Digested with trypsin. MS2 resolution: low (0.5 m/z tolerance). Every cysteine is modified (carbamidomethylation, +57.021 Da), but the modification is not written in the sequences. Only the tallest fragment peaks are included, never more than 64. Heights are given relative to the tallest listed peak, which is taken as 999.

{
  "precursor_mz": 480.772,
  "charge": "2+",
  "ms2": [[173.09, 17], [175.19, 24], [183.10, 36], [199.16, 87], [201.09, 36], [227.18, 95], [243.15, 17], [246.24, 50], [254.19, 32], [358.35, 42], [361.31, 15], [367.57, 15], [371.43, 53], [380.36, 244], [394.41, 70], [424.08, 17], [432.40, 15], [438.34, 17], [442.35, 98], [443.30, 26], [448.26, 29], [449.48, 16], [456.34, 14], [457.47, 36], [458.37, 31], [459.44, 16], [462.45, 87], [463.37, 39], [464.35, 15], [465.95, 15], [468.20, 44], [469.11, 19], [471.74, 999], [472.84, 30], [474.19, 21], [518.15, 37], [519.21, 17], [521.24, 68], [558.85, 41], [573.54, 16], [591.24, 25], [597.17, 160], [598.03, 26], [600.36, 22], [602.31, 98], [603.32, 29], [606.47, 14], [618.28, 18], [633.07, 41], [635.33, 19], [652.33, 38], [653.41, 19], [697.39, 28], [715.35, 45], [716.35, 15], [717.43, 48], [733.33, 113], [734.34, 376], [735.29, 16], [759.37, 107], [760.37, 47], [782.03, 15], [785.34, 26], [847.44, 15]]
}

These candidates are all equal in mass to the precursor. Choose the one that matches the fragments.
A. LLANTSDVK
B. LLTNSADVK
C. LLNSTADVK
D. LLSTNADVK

The answer is LLTNSADVK, option B. Number of matched b and y ions: 10 for A, 13 for B, 10 for C and 10 for D.

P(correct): 99%
Fragment matches:
246.24	y2 +VK
734.34	y7
227.18	b2 +LL
442.35	b4 +TN
600.36	b6 +SA
715.35	b7 +D
717.43	y7-NH3
697.39	b7-H2O
199.16	a2
471.74	precursor-H2O^2
443.30	b4 13C
735.29	y7 13C